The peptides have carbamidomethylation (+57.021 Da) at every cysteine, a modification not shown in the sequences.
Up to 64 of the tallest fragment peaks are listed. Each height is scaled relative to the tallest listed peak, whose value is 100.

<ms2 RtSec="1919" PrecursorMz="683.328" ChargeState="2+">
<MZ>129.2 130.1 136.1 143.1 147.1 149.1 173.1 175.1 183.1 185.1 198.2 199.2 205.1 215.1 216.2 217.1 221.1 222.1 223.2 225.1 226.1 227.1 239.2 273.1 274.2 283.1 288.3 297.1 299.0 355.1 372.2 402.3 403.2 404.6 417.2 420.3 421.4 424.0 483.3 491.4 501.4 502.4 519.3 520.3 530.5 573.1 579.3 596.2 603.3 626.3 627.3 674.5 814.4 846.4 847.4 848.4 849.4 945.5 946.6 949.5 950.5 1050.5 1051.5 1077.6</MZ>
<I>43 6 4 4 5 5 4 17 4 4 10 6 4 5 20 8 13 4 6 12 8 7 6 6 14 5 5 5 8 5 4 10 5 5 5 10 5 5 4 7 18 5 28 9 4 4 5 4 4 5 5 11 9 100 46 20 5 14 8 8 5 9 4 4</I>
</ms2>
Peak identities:
* 175.1 = y1
* 217.1 = b2
* 674.5 = parent-H2O^2+
* 848.4 = y7
* 849.4 = y7 iso1
* 949.5 = y8 or b9
* 1050.5 = y9
* 1051.5 = y9 iso1
Possible peptides: {"TDVTTSTENELR": "probable, 90%"}
PTMs: none
Chemical formula: C54H92N16O25
Matched intensity: 13%
Bonds covered: 4 of 11
Source protein: Adenosine 5'-phosphosulfate reductase (cysH, A0R0W2)
Position in protein: 2-13
Order taken from the database: T1-D2, S6-L11

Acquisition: Sampled organism(s): Mycolicibacterium smegmatis. Sample conditions: material: whole cells; medium: Middlebrook 7H9; time: mid-exponential phase (OD600 0.8); genotype: wild type. Enzyme: trypsin. The mass spectrometer was Orbitrap Fusion. Fragment masses are of low resolution, good to about 0.5 m/z.